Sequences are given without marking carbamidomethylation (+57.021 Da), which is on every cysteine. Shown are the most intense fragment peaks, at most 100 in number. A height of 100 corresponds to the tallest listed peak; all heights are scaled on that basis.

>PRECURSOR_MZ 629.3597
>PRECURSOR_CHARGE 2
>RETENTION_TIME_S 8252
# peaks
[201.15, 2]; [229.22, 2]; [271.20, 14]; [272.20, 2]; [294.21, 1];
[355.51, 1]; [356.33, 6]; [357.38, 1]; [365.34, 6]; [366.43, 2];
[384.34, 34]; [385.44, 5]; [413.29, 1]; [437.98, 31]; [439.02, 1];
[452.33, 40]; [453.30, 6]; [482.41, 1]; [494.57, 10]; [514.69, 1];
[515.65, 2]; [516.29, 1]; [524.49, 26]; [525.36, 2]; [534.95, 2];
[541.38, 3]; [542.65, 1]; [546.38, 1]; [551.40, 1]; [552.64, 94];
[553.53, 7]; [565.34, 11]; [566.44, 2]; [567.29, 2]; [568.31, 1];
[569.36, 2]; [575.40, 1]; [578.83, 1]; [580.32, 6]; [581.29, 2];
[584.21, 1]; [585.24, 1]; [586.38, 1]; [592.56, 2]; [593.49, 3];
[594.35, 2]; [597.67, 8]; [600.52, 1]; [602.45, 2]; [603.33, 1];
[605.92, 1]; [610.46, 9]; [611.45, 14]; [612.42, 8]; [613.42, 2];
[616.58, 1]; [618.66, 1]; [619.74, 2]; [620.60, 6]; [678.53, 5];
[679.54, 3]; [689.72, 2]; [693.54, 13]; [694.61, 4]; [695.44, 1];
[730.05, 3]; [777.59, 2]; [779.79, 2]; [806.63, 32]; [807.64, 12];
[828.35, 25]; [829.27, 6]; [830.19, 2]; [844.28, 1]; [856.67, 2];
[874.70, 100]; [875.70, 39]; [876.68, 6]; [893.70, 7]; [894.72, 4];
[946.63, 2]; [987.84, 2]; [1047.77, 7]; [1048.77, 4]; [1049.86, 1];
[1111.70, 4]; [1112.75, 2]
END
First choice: [Formyl]-ELLPVLISAM[Oxidation]K
How sure: fairly confident
Other possibilities: none
Modified residues: formylation on the N-terminus and oxidation on M10
Precursor mass error: -0.1 ppm
Share of listed intensity explained: 58%
Bond coverage: 7 of 10
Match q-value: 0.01
Taxon: Homo sapiens
Observed mass: 1256.705 Da
Residues whose order the peaks leave open: E1-L2, P4-V5, A9-M10
Ion assignments: y3 +AM[Oxidation]K at 365.34, y4 +S at 452.33, y5 +I at 565.34, y6 +L at 678.53, y8 +PV at 874.70, y8++ at 437.98, y9 +L at 987.84, y9++ at 494.57, b2 +[Formyl]-EL at 271.20, b3 +L at 384.34, b5 +PV at 580.32, b6 +L at 693.54, b7 +I at 806.63, b8 +S at 893.70, b10 +AM[Oxidation] at 1111.70, y8-H2O at 856.67, b9-H2O at 946.63, a3 at 356.33, p-H2O++ at 620.60, y3 iso1 at 366.43, b3 iso1 at 385.44, y5 iso1 at 566.44, b5 iso1 at 581.29, b6 iso1 at 694.61, b7 iso1 at 807.64, y8 iso1 at 875.70, b8 iso1 at 894.72, b10 iso1 at 1112.75

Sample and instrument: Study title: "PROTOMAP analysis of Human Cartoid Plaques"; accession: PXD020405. Sample from Homo sapiens. The sample: material: carotid atherosclerotic plaque tissue; clinical group: carotid atherosclerosis; method: SDS-PAGE in-gel tryptic digest, label-free LC-MS/MS; fraction: gel band 4. Proteins were digested with trypsin. Fragment ions were generated by CID. Fragment masses are of low resolution, good to about 0.5 m/z.